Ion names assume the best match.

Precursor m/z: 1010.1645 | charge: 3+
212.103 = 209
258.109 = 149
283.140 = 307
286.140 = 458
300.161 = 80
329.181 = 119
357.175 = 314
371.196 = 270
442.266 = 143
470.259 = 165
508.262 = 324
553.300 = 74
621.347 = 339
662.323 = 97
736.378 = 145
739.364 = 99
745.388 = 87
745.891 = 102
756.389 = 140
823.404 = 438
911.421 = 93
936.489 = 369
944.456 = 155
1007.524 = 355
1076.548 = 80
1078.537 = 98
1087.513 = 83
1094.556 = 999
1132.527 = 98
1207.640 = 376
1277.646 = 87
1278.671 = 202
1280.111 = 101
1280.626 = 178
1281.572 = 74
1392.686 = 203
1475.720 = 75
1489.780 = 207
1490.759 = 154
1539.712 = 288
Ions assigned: [(300.161, "y2 +H(+15.99)K"), (508.262, "y4 +HA"), (621.347, "y5 +L"), (736.378, "y6 +D"), (823.404, "y7 +S"), (936.489, "y8 +L"), (1007.524, "y9 +A"), (1094.556, "y10 +S"), (1207.640, "y11 +L"), (1278.671, "y12 +A"), (1489.780, "y14 +PN"), (745.388, "y14²⁺"), (1087.513, "y20²⁺"), (1280.111, "y24²⁺"), (286.140, "b3 +VAD"), (357.175, "b4 +A"), (470.259, "b5 +L"), (756.389, "b8 +TNA"), (1277.646, "b13"), (1392.686, "b14 +D"), (1539.712, "b15 +M(+15.99)"), (911.421, "b18²⁺ +PNA"), (283.140, "y2-NH3"), (1076.548, "y10-H2O"), (553.300, "b6-H2O"), (739.364, "b8-NH3"), (329.181, "a4"), (442.266, "a5"), (212.103, "internal PN"), (258.109, "internal ADA"), (745.891, "y14²⁺+i")]
Possible peptides:
  VADALTNAVAHVDDM(+15.99)PNALSALSDLHAH(+15.99)K (confidence 70%)
  VADALTNAVAHVDDM(+15.99)PNALSALSDLH(+15.99)AHK (confidence 5%)
The doubt is over which residue is modified.
Measured neutral mass: 3027.472 Da

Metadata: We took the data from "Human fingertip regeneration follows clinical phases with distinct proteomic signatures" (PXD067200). Material from Homo sapiens was analysed. Experimental condition: material: wound fluid; clinical group: fingertip amputation wound; treatment: silicone finger cap. Protease for the digest: trypsin. The spectra were recorded on Q Exactive HF.